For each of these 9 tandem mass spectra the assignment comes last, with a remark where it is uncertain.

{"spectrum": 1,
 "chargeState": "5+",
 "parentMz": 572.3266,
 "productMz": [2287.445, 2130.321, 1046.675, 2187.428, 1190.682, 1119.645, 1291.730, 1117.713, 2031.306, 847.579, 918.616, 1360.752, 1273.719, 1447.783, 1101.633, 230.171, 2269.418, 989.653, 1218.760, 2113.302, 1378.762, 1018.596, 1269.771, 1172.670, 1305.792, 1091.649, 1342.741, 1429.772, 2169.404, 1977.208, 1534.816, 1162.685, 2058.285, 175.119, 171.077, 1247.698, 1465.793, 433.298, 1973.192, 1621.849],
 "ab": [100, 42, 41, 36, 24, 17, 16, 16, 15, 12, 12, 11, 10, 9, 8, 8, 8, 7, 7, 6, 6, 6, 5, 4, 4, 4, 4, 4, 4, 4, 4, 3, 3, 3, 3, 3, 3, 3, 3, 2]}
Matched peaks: y2 (433.298), y4 (847.579), y5 (918.616), y6 (989.653), y7 (1046.675), y8 (1117.713), y9 (1218.760), y10 (1305.792), b6 (1018.596), b7 (1119.645), b8 (1190.682), b9 (1291.730), b10 (1378.762), b11 (1465.793), b7-H2O (1101.633), b8-H2O (1172.670), b9-H2O (1273.719), b10-H2O (1360.752), b11-H2O (1447.783), b12-H2O (1534.816), b13-H2O (1621.849), a7 (1091.649), a8 (1162.685), tag ion (230.171)
Sequences that fit:
1. [TMT6plex]-K[TMT6plex]EGTGSTATSSSSTAGAAGK[TMT6plex]GK[TMT6plex] (secure)
Precursor mass error: +0.1 ppm
Protein match: Eukaryotic translation initiation factor 3 subunit H (EIF3H, O15372)
Order not shown by the fragments: K1-S6, G19-K20, G21-K22

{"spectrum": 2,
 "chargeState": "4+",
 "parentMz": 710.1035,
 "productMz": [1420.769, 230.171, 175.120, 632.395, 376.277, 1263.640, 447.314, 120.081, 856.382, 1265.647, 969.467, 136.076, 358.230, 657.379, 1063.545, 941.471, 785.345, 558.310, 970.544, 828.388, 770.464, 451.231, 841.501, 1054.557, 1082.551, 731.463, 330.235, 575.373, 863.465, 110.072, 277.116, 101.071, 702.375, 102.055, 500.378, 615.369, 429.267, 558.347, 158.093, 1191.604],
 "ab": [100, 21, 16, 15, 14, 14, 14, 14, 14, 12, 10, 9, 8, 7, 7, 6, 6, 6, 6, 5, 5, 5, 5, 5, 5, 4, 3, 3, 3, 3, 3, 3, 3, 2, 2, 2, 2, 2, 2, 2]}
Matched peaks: -
Sequences that fit: none found

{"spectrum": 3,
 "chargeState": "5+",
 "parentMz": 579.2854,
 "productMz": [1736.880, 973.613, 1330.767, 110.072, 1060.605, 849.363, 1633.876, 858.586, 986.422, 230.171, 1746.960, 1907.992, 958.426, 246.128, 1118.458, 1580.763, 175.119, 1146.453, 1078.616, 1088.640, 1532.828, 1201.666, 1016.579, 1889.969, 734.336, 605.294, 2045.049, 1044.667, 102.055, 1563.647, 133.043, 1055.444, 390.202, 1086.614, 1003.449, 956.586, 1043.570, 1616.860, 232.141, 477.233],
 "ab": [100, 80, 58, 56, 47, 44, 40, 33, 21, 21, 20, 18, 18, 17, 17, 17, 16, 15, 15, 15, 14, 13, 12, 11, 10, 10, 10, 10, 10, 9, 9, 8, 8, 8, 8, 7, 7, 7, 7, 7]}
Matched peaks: y1 (175.119), y2 (232.141), y5 (858.586), y6 (973.613), y7 (1088.640), y9 (1330.767), y11 (1532.828), y12 (1633.876), y13 (1746.960), b1 (390.202), b2 (477.233), b3 (605.294), b4 (734.336), b5 (849.363), b6 (986.422), b7 (1146.453), y6-NH3 (956.586), y12-NH3 (1616.860), y14-NH3 (1889.969), a6 (958.426), a7 (1118.458), imm. E (102.055), imm. H (110.072), imm. C(cam) (133.043), tag ion (230.171)
Sequences that fit:
1. [TMT6plex]-C[Carbamidomethyl]SQEDHC[Carbamidomethyl]LTSDLEDDRK[TMT6plex]IGR (secure)
Precursor mass error: -0.0 ppm
Protein match: LIM and cysteine-rich domains protein 1 (LMCD1, Q9NZU5)
Order not shown by the fragments: S10-D11, L12-E13, R16-I18

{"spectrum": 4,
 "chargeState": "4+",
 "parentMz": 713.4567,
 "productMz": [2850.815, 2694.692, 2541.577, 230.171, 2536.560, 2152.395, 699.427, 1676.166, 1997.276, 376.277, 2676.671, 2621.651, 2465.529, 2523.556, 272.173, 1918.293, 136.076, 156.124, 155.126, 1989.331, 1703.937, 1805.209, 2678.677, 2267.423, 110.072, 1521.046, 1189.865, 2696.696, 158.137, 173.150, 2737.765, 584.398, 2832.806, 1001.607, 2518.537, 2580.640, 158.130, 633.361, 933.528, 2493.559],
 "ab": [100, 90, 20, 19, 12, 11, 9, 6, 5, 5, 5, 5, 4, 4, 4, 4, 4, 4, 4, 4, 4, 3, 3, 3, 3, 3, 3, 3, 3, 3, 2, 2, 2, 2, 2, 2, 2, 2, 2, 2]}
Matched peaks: -
Sequences that fit: no confident match

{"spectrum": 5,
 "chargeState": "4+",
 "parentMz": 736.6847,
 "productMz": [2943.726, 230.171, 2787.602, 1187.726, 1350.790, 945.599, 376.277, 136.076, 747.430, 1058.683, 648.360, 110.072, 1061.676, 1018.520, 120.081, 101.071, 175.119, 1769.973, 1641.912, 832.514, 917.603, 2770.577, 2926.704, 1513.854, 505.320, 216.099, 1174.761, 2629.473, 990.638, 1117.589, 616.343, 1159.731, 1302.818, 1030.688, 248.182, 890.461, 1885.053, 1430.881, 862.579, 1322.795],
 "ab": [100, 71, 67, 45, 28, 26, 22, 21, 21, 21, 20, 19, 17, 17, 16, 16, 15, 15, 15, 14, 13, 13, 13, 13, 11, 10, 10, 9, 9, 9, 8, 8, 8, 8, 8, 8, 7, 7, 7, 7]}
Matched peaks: y1 (376.277), y2 (505.320), y3 (862.579), y4 (990.638), y5 (1061.676), y6 (1174.761), y7 (1302.818), y8 (1430.881), b3 (832.514), b4 (945.599), b5 (1058.683), b6 (1187.726), b7 (1350.790), b8 (1513.854), b9 (1641.912), b10 (1769.973), a4 (917.603), a5 (1030.688), a6 (1159.731), a7 (1322.795), precursor (2943.726), imm. Q (101.071), imm. Y (136.076), tag ion (230.171)
Sequences that fit:
1. [TMT6plex]-MNK[TMT6plex]LIEYYQQLAQK[TMT6plex]EK[TMT6plex] (secure)
Precursor mass error: +0.8 ppm
Protein match: Dynactin subunit 4 (DCTN4, Q9UJW0)
Order not shown by the fragments: M1-K3

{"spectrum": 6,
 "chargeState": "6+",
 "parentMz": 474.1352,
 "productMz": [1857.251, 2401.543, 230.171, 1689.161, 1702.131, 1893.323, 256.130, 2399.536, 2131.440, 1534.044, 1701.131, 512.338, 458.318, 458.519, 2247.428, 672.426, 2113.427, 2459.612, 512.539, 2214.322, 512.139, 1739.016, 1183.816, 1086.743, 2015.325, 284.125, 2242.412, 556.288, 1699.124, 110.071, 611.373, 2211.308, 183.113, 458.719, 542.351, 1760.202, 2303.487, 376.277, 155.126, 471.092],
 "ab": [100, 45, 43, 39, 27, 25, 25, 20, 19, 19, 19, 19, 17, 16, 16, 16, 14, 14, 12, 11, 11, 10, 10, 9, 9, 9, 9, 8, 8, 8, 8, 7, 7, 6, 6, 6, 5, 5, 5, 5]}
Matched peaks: -
Sequences that fit: not identified

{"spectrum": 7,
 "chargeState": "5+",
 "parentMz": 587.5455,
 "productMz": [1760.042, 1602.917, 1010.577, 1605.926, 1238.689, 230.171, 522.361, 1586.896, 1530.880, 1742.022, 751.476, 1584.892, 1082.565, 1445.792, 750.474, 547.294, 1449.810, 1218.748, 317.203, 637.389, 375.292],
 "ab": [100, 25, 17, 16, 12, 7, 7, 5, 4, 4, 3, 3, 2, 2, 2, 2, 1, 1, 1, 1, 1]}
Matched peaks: y6 (1218.748), b1 (317.203), b3 (547.294), b11-H2O (1584.892), tag ion (230.171)
Sequences that fit:
1. [TMT6plex]-STELPGK[TMT6plex]NESTIEQIDK[TMT6plex]K[TMT6plex] (uncertain)

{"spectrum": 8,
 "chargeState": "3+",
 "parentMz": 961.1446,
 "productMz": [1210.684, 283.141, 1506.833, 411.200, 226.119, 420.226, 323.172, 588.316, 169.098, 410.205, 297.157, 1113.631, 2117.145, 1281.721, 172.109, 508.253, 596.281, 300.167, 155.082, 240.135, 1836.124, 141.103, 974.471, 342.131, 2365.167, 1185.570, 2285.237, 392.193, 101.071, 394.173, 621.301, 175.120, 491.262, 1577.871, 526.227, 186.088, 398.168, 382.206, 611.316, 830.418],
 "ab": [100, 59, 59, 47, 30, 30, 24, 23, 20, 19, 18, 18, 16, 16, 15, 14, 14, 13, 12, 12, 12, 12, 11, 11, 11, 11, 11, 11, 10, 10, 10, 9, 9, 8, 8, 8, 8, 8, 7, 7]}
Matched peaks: -
Sequences that fit: unassigned

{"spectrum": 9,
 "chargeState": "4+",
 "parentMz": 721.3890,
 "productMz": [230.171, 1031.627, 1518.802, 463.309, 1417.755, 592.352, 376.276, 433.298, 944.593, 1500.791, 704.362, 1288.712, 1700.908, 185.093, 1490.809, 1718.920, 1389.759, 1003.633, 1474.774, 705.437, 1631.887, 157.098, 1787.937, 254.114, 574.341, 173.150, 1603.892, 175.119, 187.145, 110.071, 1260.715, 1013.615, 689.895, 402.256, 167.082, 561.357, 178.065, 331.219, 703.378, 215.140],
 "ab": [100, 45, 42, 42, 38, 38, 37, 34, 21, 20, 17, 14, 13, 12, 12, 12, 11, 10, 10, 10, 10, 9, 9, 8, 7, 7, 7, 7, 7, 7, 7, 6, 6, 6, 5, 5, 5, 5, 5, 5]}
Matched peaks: y1 (376.276), y2 (463.309), y3 (592.352), y4 (705.437), b1 (331.219), b2 (402.256), b5 (944.593), b6 (1031.627), b8 (1288.712), b9 (1417.755), b10 (1518.802), b11 (1631.887), b12 (1718.920), y3-H2O (574.341), b6-H2O (1013.615), b10-H2O (1500.791), b12-H2O (1700.908), b13-H2O (1787.937), a6 (1003.633), a8 (1260.715), a9 (1389.759), a10 (1490.809), a11 (1603.892), int SP-CO (157.098), int SP-H2O (167.082), int SP (185.093), int TI-CO (187.145), int TI (215.140), tag ion (230.171)
Sequences that fit:
1. [TMT6plex]-TAANK[TMT6plex]SPC[Carbamidomethyl]ETISSPSSTLESK[TMT6plex] (secure)
Precursor mass error: -1.5 ppm
Protein match: Protein TANC1 (TANC1, Q9C0D5)
Order not shown by the fragments: A3-K5, P7-C8, S13-T17

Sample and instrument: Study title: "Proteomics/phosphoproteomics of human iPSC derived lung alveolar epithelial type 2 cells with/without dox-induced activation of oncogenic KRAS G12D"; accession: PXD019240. Material from Homo sapiens was analysed. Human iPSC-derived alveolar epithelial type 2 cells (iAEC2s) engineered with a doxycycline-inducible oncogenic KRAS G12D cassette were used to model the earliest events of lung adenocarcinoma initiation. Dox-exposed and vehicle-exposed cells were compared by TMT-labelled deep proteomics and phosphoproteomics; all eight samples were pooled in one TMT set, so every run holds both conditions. Proteins were cut into peptides with trypsin. Acquisition instrument: Q Exactive HF-X. The peak lists were processed by MaxQuant, which moves fragments of known charge to their 1+ m/z.